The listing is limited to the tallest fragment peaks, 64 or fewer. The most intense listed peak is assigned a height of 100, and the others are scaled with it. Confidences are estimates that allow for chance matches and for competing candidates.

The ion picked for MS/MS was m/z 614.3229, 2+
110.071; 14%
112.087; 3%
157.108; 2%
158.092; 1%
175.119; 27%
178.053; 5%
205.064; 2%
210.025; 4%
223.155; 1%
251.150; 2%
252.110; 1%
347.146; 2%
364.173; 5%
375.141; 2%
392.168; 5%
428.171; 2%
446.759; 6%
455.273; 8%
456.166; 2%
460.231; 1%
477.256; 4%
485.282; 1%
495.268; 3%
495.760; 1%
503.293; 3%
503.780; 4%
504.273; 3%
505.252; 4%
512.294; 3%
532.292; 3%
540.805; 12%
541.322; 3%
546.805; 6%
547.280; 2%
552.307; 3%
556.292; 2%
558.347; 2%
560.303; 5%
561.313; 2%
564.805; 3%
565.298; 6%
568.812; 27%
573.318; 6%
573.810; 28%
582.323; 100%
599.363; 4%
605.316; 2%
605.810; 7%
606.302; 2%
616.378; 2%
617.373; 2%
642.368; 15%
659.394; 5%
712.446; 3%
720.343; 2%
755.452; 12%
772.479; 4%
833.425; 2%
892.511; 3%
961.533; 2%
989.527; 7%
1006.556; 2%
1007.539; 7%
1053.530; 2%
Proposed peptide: M[+15.9949]GNHLTNLRR
Confidence: secure, 99%
Close rivals: nothing close
Modifications: oxidation on M1 | Chemical formula: C49H86N20O15S | Calculated mass: 1226.6302 Da | Precursor mass error: +0.8 ppm | Intensity explained: 66% | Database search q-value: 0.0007 | Neutral mass: 1226.631 Da
Peak labels:
ion	m/z
y1 +R	175.119
y4 +NLR	558.347
y5 +T	659.394
y6 +L	772.479
y7(2+) +H	455.273
y8(2+) +N	512.294
y9(2+) +G	540.805
b2 +M[+15.9949]G	205.064
b4 +NH	456.166
b9	1053.530
y1-H2O	157.108
y1-NH3	158.092
y4-NH3	541.322
y5-NH3	642.368
y6-NH3	755.452
y7-NH3	892.511
y7-NH3(2+)	446.759
y8-NH3	1006.556
y8-H2O(2+)	503.293
y8-NH3(2+)	503.780
y9-NH3(2+)	532.292
b4-CH4SO	392.168
b5-CH4SO	505.252
b6-CH4SO	606.302
b7-CH4SO	720.343
b8-CH4SO	833.425
b9-CH4SO	989.527
a4	428.171
prec-CH4SO(2+)	582.323
prec-H2O(2+)	605.316
prec-NH3(2+)	605.810
internal TNLR	485.282
Imm-H	110.071
Imm-R-NH3	112.087

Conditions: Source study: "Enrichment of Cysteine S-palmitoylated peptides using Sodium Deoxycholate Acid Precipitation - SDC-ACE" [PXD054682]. Organisms in this study: Acyrthosiphon pisum and Mus musculus. Enzyme used for proteolysis: trypsin. Ions fragmented via HCD.